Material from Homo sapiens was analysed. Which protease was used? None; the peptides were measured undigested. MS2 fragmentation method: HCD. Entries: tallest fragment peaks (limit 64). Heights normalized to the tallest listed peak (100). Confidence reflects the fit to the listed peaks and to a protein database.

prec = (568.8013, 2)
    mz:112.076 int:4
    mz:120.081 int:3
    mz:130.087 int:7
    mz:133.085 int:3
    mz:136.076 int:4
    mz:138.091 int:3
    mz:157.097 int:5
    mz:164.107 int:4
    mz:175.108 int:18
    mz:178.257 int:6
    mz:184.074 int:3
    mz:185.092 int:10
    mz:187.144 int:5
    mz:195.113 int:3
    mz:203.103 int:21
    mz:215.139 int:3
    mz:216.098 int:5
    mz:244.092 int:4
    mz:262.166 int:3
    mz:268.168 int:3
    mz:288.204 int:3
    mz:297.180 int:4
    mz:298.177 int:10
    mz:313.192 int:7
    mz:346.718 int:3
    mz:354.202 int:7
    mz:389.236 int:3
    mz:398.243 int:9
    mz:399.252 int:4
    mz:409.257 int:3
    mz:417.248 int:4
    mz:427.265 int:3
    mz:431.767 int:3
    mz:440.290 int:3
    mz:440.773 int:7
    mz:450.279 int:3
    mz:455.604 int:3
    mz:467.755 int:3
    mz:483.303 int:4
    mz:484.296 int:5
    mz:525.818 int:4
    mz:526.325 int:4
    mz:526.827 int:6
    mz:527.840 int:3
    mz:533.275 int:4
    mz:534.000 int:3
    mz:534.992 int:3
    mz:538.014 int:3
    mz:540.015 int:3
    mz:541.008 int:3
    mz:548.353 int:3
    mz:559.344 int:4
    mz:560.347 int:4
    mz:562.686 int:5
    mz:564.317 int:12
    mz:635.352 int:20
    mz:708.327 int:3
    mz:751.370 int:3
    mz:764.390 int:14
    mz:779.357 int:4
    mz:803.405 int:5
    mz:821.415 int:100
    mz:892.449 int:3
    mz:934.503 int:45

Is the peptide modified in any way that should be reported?
None to report.

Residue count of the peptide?
It has 10 residues.

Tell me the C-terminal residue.
Leucine or isoleucine, written L/I.

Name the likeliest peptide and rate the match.
TTIGEAFERL
Estimated confidence: 0.99

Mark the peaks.
288.204 -> y2, 417.248 -> y3, 564.317 -> y4, 635.352 -> y5, 764.390 -> y6, 821.415 -> y7, 934.503 -> y8, 467.755 -> y8^2+, 203.103 -> b2, 803.405 -> y7-18, 185.092 -> b2-18, 298.177 -> b3-18, 175.108 -> a2, 187.144 -> internal TI-28, 215.139 -> internal TI, 120.081 -> immonium F

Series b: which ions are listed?
b2.

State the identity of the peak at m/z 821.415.
The signal at m/z 821.415 corresponds to y7, namely the last 7 residues (GEAFERL), charge 1+.